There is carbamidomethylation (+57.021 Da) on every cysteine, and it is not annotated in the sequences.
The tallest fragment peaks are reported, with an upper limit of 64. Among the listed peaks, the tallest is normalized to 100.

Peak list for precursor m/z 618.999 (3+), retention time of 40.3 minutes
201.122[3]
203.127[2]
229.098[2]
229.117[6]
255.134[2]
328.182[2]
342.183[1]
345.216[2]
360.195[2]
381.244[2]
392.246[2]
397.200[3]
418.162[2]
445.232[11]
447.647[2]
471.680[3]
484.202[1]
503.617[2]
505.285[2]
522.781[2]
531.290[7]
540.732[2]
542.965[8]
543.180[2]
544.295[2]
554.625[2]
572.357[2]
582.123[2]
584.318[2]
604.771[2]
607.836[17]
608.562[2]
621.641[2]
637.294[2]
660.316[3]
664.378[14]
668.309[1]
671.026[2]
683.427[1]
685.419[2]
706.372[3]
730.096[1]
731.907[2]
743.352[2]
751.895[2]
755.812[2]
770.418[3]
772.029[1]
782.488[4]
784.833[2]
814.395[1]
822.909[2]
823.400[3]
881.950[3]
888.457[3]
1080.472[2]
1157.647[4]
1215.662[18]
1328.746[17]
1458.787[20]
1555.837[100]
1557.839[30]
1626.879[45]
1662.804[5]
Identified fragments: 531.290 = y_5 | 888.457 = y_8 | 522.781 = y_9(2+) | 1157.647 = y_10 | 607.836 = y_11(2+) | 664.378 = y_12(2+) | 1458.787 = y_13 | 1555.837 = y_14 | 1626.879 = y_15 | 542.965 = y_15(3+) | 229.117 = b_2 | 201.122 = a_2 | 229.098 = internal-PM | 342.183 = internal-PML
Top candidate: DIAPMLGLRPPYGEGIR
Confidence: firm, 99%
Other candidates: none
Modified residues: none; Elemental formula: C83H135N23O23S; Calculated monoisotopic mass: 1853.9822 Da; Cleavages seen: 9 of 16; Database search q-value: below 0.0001; Measured neutral mass: 1853.975 Da

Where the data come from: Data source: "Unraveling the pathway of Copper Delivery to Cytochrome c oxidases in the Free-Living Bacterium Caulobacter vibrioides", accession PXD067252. The sample was sourced from Caulobacter vibrioides NA1000. Conditions of this sample: strain: NA1000; material: whole cells. Digestion enzyme: trypsin. Analysis was carried out on timsTOF Pro.